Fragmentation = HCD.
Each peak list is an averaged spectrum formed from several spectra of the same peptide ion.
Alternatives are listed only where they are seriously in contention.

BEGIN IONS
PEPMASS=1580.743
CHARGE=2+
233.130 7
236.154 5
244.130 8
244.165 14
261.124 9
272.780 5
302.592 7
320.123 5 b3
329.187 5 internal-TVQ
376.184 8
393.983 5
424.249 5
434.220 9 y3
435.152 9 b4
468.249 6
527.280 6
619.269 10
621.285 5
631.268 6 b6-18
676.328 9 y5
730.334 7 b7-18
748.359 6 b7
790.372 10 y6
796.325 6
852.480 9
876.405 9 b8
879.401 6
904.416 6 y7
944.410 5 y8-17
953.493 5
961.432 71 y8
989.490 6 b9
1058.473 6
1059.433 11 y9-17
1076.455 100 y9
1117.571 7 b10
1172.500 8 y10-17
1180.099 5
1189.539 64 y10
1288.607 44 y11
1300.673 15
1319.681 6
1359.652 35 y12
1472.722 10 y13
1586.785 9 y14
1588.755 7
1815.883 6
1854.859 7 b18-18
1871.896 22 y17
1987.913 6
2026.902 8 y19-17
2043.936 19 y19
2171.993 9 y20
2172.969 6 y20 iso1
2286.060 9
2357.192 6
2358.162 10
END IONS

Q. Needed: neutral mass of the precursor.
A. That works out to 3159.471 Da: (m/z − 1.00728) × 2.

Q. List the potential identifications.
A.
  FDGDITVQLQGDGPMNLAVIN(deam)GNNNQQMR, high, 99%

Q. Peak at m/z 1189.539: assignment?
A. mz=1189.539; ion=y10; description=the last 10 residues (INGNNNQQMR), charge 1+

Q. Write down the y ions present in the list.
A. y3, y5, y6, y7, y8, y9, y10, y11, y12, y13, y14, y17, y19 and y20.